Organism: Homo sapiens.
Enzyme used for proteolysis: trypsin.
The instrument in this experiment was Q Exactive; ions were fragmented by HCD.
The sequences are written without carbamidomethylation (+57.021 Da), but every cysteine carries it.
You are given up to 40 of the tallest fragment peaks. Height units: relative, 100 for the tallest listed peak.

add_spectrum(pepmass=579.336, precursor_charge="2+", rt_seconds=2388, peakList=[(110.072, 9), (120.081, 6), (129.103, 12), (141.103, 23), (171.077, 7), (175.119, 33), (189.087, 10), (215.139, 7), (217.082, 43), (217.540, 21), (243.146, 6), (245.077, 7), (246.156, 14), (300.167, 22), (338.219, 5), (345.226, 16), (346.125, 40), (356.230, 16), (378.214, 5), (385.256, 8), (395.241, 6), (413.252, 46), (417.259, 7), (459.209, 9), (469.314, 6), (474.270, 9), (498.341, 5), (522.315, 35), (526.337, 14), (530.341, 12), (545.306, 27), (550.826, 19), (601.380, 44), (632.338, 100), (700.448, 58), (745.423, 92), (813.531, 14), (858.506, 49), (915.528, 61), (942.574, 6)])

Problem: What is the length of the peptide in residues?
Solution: Its length is 10 residues.

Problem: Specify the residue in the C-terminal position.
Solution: The residue is arginine (R).

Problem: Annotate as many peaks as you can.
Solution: 632.338 y6; 745.423 y7; 915.528 y9; 858.506 y8; 413.252 b3; 175.119 y1; 545.306 y5; 300.167 b2; 345.226 y3; 526.337 b4; 246.156 y2; 474.270 y4; 385.256 a3; 395.241 b3-H2O; 498.341 a4

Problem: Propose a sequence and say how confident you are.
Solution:
  K(gg)GLLSAEVAR, probability 99%